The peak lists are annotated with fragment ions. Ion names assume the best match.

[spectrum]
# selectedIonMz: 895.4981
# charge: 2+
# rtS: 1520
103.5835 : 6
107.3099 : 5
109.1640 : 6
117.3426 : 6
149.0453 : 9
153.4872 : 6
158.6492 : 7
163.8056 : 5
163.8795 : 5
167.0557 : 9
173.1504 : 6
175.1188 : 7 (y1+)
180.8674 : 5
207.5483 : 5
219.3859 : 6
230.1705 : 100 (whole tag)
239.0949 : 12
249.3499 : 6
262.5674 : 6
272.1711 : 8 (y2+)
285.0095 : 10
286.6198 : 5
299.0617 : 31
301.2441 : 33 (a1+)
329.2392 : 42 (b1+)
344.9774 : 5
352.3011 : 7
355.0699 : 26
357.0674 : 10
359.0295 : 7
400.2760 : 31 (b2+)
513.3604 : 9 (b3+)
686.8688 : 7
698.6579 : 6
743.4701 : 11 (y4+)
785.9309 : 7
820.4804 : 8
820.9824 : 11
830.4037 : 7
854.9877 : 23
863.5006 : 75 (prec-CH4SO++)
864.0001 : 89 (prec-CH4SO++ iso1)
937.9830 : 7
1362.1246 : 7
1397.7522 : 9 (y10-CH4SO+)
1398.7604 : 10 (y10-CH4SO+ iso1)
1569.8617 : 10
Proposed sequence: [TMT6plex]-VALEEM[Oxidation]ENK[TMT6plex]PR
Posterior probability: 0.99
Chemical formula: C71[13C]8H134N18[15N]2O24S | Calculated monoisotopic mass: 1788.9810 Da | Precursor mass error: +0.4 ppm | Explained intensity: 58% | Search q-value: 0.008 | Protein's organism: Mus musculus | Precursor neutral mass: 1788.982 Da | Residues whose order the peaks leave open: E4-E7, N8-K9

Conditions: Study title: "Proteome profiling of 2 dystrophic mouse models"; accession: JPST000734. Species of origin: Mus musculus. Conditions of this sample: strain: C57BL/6 background; material: tibialis anterior muscle; health: mixed: healthy and Duchenne muscular dystrophy models; time: 80 weeks of age; multiplexed genotypes: wild type, mdx, mdx52 (3 mice each); fraction: IEF fraction 72. Digested with trypsin. Instrument = Q Exactive; fragmentation = HCD.